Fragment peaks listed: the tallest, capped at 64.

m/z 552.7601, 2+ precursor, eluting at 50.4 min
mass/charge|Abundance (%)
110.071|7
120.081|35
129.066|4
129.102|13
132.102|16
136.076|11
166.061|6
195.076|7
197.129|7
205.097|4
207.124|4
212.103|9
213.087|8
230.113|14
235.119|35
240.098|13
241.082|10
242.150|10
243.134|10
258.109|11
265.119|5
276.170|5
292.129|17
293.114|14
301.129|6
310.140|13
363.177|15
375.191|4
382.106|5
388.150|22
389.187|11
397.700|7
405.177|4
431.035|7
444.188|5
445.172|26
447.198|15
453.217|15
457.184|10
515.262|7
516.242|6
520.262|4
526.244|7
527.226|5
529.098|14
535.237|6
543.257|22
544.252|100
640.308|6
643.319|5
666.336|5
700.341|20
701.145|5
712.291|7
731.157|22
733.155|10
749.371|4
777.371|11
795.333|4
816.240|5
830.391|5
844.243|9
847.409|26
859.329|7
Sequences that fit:
1. QEFGVPHQY: very strong, 99%
Modifications: none
Bond coverage: 6 of 8
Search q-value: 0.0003
Source protein: Protein O-GlcNAcase (OGA, O60502)
Residues: 389-397
Taxon: Homo sapiens
Order taken from the database: Q1-E2, Q8-Y9
Ion assignments: 110.071 = imm. H, 120.081 = imm. F, 136.076 = imm. Y, 197.129 = int VP, 205.097 = int FG, 207.124 = int PH-CO, 230.113 = a2, 235.119 = int PH, 240.098 = b2-H2O, 241.082 = b2-NH3, 258.109 = b2, 292.129 = y2-H2O, 293.114 = y2-NH3, 310.140 = y2, 363.177 = int PHQ, 388.150 = b3-NH3, 389.187 = b7-H2O^2, 405.177 = b3, 444.188 = b4-H2O, 445.172 = b4-NH3, 447.198 = y3, 453.217 = b8-H2O^2, 526.244 = y4-H2O, 527.226 = y4-NH3, 543.257 = b5-H2O, 544.252 = y4, 640.308 = b6-H2O, 643.319 = y5, 700.341 = y6, 777.371 = b7-H2O, 847.409 = y7

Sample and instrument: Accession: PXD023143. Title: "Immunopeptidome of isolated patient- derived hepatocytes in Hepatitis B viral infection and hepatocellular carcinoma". The sample under study is from Homo sapiens. Sample conditions: extract: HLA-I bound peptides (immunoprecipitation). Prep note: protease digestion skipped. The fragmentation method was HCD, and the measurements were made on Orbitrap Fusion Lumos.